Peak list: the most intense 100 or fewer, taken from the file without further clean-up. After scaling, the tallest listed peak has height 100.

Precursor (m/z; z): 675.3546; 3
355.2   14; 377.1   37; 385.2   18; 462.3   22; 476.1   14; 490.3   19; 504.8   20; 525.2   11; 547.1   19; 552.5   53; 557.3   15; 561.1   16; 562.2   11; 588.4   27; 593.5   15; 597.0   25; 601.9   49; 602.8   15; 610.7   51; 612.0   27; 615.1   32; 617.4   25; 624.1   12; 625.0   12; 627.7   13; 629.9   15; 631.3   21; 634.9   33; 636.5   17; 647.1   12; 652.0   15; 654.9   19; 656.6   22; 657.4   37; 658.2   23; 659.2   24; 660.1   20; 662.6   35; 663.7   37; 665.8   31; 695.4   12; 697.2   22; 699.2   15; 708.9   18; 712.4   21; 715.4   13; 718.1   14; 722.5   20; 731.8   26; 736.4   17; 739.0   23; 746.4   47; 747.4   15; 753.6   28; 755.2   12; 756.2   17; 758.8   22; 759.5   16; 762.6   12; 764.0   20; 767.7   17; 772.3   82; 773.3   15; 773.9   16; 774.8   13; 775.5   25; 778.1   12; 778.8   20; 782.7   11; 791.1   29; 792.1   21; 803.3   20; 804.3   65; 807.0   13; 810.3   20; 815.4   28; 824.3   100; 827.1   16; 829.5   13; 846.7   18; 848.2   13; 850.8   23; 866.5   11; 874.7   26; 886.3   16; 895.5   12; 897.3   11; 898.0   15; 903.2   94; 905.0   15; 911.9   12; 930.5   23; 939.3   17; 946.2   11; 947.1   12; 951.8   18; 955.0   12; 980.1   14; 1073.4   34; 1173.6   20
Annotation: y3 = 377.1, y4 = 490.3, y8 = 903.2, y10 = 1073.4, b9^2 = 476.1, b10^2 = 504.8, b15^2 = 767.7, b16^2 = 824.3, y8-17 = 886.3, y5 or b11^2 = 561.1, y11^2 or b12^2 = 610.7, y7 or b8 = 804.3
Plausible peptides:
1. YGKNGNIGFGLVENALTEK, probability 0.99
Mods: none; Formula: C90H142N24O29; Calculated mass: 2023.0375 Da; Precursor mass error: +2.2 ppm; Intensity explained: 21%; Precursor neutral mass: 2023.042 Da

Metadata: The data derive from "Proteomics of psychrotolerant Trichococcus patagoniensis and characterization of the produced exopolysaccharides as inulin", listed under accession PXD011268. The sample derives from Trichococcus patagoniensis. The sample: strain: DSM 18806T; material: cells; treatment: growth at 30 °C; extract: French press lysate, in-gel tryptic digest; fraction: gel slice a. Protein cleavage by trypsin. Run on LTQ Orbitrap, fragmented with CID. MS2 resolution: low (0.5 m/z tolerance).